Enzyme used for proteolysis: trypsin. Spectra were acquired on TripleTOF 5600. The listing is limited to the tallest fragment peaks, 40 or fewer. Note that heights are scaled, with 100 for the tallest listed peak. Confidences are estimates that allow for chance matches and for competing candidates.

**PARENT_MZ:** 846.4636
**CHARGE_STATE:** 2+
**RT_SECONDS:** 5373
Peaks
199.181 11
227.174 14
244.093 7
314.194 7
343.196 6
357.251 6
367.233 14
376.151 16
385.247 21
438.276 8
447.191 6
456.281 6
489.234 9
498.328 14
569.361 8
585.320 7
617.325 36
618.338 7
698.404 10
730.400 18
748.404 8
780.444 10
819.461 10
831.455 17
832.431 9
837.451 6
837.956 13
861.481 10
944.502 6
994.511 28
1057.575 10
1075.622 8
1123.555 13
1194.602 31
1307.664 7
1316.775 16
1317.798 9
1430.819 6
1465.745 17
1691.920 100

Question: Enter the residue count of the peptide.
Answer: A total of 16 residues.

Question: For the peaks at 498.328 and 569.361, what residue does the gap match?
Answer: The gap comes to 71.033. The residue that fits is alanine (A), residue mass 71.037.

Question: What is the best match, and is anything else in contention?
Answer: IISAIAEYTIKINEGG [99%]

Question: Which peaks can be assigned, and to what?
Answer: 199.181 a2+; 227.174 b2+; 244.093 y3-H2O+; 343.196 internal SAIA; 357.251 a4+; 367.233 b4-H2O+; 376.151 y4+; 385.247 b4+; 489.234 y5+; 498.328 b5+; 569.361 b6+; 617.325 y6+; 698.404 b7+; 730.400 y7+; 780.444 b14++; 831.455 y8+; 837.451 p-H2O++; 837.956 p-NH3++; 861.481 b8+; 944.502 b9-H2O+; 994.511 y9+; 1057.575 b10-H2O+; 1075.622 b10+; 1123.555 y10+; 1194.602 y11+; 1307.664 y12+; 1316.775 b12+; 1430.819 b13+; 1465.745 y14+; 1691.920 p+

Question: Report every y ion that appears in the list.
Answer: y4, y5, y6, y7, y8, y9, y10, y11, y12 and y14.